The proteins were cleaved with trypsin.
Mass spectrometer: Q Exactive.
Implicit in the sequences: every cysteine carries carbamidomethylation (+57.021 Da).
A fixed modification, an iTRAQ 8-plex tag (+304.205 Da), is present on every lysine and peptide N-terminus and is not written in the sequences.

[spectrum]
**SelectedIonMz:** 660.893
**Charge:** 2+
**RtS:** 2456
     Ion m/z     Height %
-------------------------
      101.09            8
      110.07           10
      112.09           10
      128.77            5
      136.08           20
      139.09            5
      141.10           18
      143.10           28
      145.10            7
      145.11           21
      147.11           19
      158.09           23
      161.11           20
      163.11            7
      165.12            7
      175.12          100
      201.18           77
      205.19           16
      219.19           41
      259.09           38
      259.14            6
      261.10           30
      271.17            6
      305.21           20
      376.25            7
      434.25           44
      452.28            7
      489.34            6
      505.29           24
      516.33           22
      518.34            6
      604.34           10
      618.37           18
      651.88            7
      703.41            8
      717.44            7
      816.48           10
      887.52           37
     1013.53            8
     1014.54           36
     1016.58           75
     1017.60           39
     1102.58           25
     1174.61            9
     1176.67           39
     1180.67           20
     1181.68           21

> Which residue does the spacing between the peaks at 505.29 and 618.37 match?
The two peaks differ by 113.08; this matches leucine or isoleucine (L/I), residue mass 113.08.

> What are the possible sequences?
- EALVSQLTR - 0.98

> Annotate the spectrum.
112.09 [imm R-NH3], 158.09 [y(1)-NH3], 175.12 [y(1)], 259.14 [y(2)-NH3], 434.25 [b(1)], 505.29 [b(2)], 604.34 [y(5)], 618.37 [b(3)], 651.88 [parent-H2O++], 703.41 [y(6)], 717.44 [b(4)], 816.48 [y(7)], 887.52 [y(8)]

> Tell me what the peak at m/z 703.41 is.
m/z 703.41 is identified as y(6), representing the last 6 residues (VSQLTR), charge 1+.